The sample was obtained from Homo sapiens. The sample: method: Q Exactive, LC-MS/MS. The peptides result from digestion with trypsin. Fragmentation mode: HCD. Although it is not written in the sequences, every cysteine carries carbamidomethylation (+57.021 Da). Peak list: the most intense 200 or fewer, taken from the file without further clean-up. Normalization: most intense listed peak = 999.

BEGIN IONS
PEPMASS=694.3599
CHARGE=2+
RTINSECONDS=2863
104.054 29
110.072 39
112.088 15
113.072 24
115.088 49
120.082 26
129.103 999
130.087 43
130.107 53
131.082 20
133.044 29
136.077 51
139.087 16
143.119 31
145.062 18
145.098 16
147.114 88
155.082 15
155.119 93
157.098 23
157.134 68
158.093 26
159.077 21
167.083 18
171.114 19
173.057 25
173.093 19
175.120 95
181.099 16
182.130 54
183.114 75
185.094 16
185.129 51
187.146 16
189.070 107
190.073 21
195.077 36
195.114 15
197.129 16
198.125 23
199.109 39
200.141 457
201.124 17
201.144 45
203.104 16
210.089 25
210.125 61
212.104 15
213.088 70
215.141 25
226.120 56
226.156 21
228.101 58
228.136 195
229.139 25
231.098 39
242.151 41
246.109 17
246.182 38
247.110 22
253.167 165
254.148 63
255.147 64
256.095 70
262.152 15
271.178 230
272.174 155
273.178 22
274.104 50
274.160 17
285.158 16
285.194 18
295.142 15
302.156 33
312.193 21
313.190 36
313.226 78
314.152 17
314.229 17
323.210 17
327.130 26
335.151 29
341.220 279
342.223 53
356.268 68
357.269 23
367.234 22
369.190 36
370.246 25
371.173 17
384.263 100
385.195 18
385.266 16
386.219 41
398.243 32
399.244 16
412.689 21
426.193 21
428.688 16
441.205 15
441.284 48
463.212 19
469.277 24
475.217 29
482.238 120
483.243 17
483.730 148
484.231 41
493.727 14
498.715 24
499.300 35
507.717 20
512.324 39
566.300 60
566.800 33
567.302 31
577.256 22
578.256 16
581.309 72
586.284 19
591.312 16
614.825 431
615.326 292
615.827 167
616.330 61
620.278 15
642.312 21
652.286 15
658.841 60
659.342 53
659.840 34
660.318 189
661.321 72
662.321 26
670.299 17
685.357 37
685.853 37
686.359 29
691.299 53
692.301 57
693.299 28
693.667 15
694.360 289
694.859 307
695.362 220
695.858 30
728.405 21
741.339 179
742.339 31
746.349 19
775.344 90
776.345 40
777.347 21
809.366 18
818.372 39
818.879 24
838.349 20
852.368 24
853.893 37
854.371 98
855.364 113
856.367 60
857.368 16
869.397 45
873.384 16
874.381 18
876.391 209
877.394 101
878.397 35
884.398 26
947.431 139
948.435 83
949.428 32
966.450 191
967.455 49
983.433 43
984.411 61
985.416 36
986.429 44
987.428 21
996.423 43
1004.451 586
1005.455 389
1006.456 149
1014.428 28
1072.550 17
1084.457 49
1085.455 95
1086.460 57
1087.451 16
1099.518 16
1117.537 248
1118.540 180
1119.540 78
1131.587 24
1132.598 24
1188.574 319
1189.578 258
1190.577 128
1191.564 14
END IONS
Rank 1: AKALGATDCLN[Deamidated]PR
Assignment confidence: 99%
Alternative assignments: none
Modified residues: deamidation on N11
Monoisotopic mass: 1386.6925 Da
Error: +9.1 ppm
Species: Homo sapiens
Fragment matches: {"175.120": "y(1) +R", "272.174": "y(2) +P", "660.318": "y(5) +CLN[Deamidated]", "775.344": "y(6) +D", "876.391": "y(7) +T", "947.431": "y(8) +A", "1004.451": "y(9) +G", "1117.537": "y(10) +L", "1188.574": "y(11) +A", "658.841": "y(12)(2+) +K", "200.141": "b(2) +AK", "271.178": "b(3) +A", "384.263": "b(4) +L", "441.284": "b(5) +G", "512.324": "b(6) +A", "728.405": "b(8) +TD", "158.093": "y(1)-NH3", "255.147": "y(2)-NH3", "369.190": "y(3)-H2O", "493.727": "y(9)-H2O(2+)", "182.130": "b(2)-H2O", "183.114": "b(2)-NH3", "253.167": "b(3)-H2O", "254.148": "b(3)-NH3", "367.234": "b(4)-NH3", "1099.518": "b(11)-NH3", "356.268": "a(4)", "685.357": "prec-H2O(2+)", "694.360": "prec(2+)", "242.151": "ALG internal", "313.190": "ALGA internal", "313.226": "KAL internal", "370.246": "KALG internal", "112.088": "imm. R-NH3", "133.044": "imm. C(cam)", "201.144": "b(2) iso1", "273.178": "y(2) iso1", "314.229": "KAL internal iso1", "357.269": "a(4) iso1", "385.266": "b(4) iso1", "659.342": "y(12)(2+) iso1", "659.840": "y(12)(2+) iso2", "661.321": "y(5) iso1", "662.321": "y(5) iso2", "685.853": "prec-H2O(2+) iso1", "686.359": "prec-H2O(2+) iso2", "694.859": "prec(2+) iso1", "695.362": "prec(2+) iso2", "695.858": "prec(2+) iso3", "776.345": "y(6) iso1", "777.347": "y(6) iso2", "877.394": "y(7) iso1", "878.397": "y(7) iso2", "948.435": "y(8) iso1", "1005.455": "y(9) iso1", "1006.456": "y(9) iso2", "1118.540": "y(10) iso1", "1119.540": "y(10) iso2", "1189.578": "y(11) iso1", "1190.577": "y(11) iso2"}